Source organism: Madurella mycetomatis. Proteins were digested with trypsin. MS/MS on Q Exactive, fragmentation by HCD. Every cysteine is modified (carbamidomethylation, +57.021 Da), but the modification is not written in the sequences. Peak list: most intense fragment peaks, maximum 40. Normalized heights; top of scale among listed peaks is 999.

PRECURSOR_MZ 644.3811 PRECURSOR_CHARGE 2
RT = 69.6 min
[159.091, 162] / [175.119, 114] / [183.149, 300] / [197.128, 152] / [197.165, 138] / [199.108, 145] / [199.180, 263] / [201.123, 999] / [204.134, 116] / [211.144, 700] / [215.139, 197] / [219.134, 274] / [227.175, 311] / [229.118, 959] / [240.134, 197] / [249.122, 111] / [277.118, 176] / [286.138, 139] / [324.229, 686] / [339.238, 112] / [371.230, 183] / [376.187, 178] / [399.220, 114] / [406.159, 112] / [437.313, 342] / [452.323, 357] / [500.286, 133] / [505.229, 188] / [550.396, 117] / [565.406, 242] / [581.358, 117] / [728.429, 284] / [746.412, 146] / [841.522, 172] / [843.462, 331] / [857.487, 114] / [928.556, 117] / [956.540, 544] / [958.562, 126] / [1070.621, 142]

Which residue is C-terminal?
The residue is serine (S).

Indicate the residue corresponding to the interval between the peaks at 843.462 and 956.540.
The observed gap, 113.078, agrees with the residue mass of leucine or isoleucine (L/I), 113.084.

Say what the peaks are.
a2 (201.12), y2 (219.13), b2 (229.12), internal PLI (324.23), internal KPL (339.24), b3 (376.19), internal EFE (406.16), internal PLIL (437.31), internal KPLI (452.32), b4 (505.23), internal PLILL (550.40), b7 (843.46), a8 (928.56), b8 (956.54)

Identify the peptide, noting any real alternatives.
1. VEFEKPLILLS (firm, 99%)

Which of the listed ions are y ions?
y2.

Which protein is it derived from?
Heat shock protein 60 (MMYC01_201385, A0A175WCI9), residues 239 to 249.

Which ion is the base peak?
Peak m/z 201.123 -> a2: the first 2 residues (VE), charge 1+, minus CO.